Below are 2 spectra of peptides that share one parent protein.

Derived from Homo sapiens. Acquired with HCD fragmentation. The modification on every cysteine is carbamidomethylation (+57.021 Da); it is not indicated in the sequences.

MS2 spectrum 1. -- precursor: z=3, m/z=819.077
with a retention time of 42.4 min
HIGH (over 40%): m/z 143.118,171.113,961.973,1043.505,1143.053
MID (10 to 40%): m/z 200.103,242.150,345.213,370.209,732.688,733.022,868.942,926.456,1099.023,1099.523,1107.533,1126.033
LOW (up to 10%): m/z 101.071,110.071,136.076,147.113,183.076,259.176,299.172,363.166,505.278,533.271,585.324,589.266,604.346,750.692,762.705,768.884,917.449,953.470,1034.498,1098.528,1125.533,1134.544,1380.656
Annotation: 147.113 = y1; 345.213 = y3; 1380.656 = y11; 768.884 = y12^2; 868.942 = y14^2; 926.456 = y15^2; 961.973 = y16^2; 1043.505 = y17^2; 1107.533 = y18^2; 1143.053 = y19^2; 171.113 = b2; 242.150 = b3; 370.209 = b4; 533.271 = b5; 917.449 = y15-H2O^2; 1034.498 = y17-H2O^2; 1098.528 = y18-H2O^2; 1099.023 = y18-NH3^2; 1134.544 = y19-NH3^2; 143.118 = a2; 505.278 = a5; 200.103 = AQ internal; 299.172 = VAQ internal; 363.166 = AQY internal; 101.071 = Q immonium; 110.071 = H immonium; 136.076 = Y immonium; 1099.523 = y18-NH3^2+i
ID: AVAQYADTVRPEFYFNTHPTK
Reliability: high, 99%

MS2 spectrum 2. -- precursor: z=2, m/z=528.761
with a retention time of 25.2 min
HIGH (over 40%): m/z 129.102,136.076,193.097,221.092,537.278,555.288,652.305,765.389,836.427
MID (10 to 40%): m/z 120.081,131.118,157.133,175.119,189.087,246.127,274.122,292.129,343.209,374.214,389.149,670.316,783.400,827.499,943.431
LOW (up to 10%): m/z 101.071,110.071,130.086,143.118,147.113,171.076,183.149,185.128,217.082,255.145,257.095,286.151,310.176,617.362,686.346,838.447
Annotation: 175.119 = y1; 374.214 = y3; 537.278 = y4; 652.305 = y5; 765.389 = y6; 836.427 = y7; 221.092 = b2; 292.129 = b3; 286.151 = y2-NH3; 274.122 = b3-H2O; 193.097 = a2; 157.133 = AL-CO internal; 185.128 = AL internal; 101.071 = Q immonium; 136.076 = Y immonium
ID: GYALDYAQR
Reliability: high, 99%

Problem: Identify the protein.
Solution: Collagen alpha-3(VI) chain (COL6A3, P12111).